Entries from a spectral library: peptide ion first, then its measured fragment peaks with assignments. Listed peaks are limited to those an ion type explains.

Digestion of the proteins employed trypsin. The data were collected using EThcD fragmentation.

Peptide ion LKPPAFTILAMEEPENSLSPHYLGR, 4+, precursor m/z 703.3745
772.46, 100 <c7>
685.35, 90 <y12 2+>
1329.75, 79 <c12>
1160.60, 78 <c21 2+>
1069.67, 77 <c10>
842.95, 76 <c15 2+>
900.47, 76 <c16 2+ M+1>
1127.57, 74 <z10>
1092.07, 73 <c20 2+>
806.38, 67 <z14 2+>
742.36, 63 <z13 2+ M+1>
814.39, 63 <y14 2+>
899.98, 62 <c16 2+>
524.36, 61 <c5>
963.96, 60 <z17 2+>
741.86, 57 <z13 2+>
879.91, 56 <y15 2+>
1144.56, 56 <z20 2+>
629.33, 56 <z5>
175.12, 52 <y1>
871.90, 51 <z15 2+>
Conf.: 90%